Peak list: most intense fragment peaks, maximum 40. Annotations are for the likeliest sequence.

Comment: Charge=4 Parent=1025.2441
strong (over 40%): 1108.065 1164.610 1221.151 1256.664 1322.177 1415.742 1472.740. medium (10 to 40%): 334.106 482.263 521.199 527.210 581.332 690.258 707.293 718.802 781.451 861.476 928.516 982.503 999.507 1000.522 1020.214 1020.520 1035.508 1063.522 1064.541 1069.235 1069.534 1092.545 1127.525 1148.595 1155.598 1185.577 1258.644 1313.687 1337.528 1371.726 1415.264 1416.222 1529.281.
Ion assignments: 482.26 [y4], 581.33 [y5 +V], 781.45 [y7 +SI], 928.52 [y8 +F], 861.48 [y15^2], 1000.52 [y17^2 +YD], 1064.54 [y18^2 +Q], 1108.07 [y19^2 +S], 1164.61 [y20^2 +I], 1221.15 [y21^2 +L], 1256.66 [y22^2 +A], 1322.18 [y23^2 +M], 1371.73 [y24^2 +V], 1472.74 [y26^2 +DS], 1529.28 [y27^2 +L], 1092.55 [y29^3 +AM[+15.9949]], 1155.60 [y20-H2O^2], 1313.69 [y23-NH3^2], 527.21 [b6-H2O], 334.11 [int. DAM[+15.9949]]
Putative IDs:
1. SVGADN[+0.9840]YDAM[+15.9949]LDSVMALISQYDVGRDKTHFSIVTYAK, 50%
2. SVGADNYDAM[+15.9949]LDSVMALISQYDVGRDKTHFSIVTYAK as its M+1 isotope, 40%
The 1 Da shift has two readings: isotope or deamidation.
Protein: VWFA domain-containing protein (PMEA_00009234, A0AAU9WQ06) | Residues: 32-68

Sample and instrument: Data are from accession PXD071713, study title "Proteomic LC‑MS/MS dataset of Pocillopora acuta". Species sampled: Pocillopora acuta. The sample: material: whole larvae (pool of 10); time: planula larva. The protein sample was treated with trypsin for digestion. Fragment spectra were generated by HCD and measured on Q Exactive HF.